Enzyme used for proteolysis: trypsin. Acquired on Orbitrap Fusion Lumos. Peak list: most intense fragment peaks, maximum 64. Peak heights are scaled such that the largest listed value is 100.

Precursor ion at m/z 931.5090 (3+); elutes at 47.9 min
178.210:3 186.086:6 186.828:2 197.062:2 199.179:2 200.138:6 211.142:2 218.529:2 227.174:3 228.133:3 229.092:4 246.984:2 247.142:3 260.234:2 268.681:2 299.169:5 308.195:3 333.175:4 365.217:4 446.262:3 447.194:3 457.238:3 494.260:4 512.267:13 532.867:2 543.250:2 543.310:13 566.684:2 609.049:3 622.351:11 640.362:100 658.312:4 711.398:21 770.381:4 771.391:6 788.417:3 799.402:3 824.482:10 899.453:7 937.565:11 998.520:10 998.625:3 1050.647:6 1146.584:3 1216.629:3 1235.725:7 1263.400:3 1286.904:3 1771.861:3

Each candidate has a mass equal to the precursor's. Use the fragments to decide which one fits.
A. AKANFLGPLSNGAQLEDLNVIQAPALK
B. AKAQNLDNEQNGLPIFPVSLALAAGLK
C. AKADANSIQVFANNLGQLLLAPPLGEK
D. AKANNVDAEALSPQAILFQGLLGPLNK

AKADANSIQVFANNLGQLLLAPPLGEK, candidate C. Looking at matched b and y ions, we get 1 for A, 1 for B, 16 for C and 1 for D.

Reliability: very high
Ions assigned: 333.175 y3, 446.262 y4, 543.310 y5, 640.362 y6, 711.398 y7, 824.482 y8, 937.565 y9, 1050.647 y10, 1235.725 y12, 200.138 b2, 457.238 b5, 658.312 b7, 771.391 b8, 899.453 b9, 998.520 b10, 1216.629 b12, 622.351 y6-H2O, 799.402 b16-NH3^2, 186.086 AN internal, 199.179 LL-CO internal, 211.142 PL internal, 227.174 LL internal, 228.133 QV internal, 229.092 NN internal, 247.142 VF internal, 299.169 LGQ internal, 308.195 PPL internal, 365.217 PPLG internal, 447.194 FANN internal, 494.260 PPLGE internal